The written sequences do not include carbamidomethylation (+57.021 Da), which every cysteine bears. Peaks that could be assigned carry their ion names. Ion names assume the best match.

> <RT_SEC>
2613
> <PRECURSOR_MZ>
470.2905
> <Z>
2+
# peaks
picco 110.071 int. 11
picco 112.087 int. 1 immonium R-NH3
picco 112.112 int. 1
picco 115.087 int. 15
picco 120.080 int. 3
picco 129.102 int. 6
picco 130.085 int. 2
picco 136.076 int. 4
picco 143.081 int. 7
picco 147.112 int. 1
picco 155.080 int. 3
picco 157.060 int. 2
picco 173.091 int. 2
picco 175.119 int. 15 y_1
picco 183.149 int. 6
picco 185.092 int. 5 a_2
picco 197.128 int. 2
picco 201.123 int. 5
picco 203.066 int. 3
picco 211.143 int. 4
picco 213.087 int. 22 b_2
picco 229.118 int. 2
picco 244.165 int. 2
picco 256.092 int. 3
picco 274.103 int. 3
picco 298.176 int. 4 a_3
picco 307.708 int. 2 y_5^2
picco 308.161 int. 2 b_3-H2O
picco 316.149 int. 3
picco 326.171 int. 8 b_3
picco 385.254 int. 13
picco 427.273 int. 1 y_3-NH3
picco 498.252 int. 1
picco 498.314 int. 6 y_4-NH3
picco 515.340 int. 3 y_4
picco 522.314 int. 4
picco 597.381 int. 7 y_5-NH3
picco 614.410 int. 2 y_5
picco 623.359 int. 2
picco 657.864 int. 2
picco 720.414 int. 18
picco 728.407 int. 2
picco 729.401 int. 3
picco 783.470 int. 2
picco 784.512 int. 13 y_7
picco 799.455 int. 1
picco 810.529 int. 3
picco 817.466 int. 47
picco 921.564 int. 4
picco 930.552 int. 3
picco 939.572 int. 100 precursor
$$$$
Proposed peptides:
1. [Delta:H(2)C(2)]-EGIVALRR	very likely
Monoisotopic mass: 938.5661 Da; Precursor mass error: +0.3 ppm; Share of listed intensity explained: 50%; Bond coverage: 5 of 7; Protein: T-complex protein 1 subunit zeta (CCT6A, P40227); Measured neutral mass: 938.566 Da; Residues whose order the peaks leave open: A5-R7

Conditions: Sampled organism(s): Homo sapiens. Sample details: strain: LN308 glioblastoma cell line; material: conditioned medium (secretome); medium: serum-free DMEM; extract: ethanol-precipitated proteins, tryptic digest. Cleaved with trypsin. Note that the instrument was Q Exactive.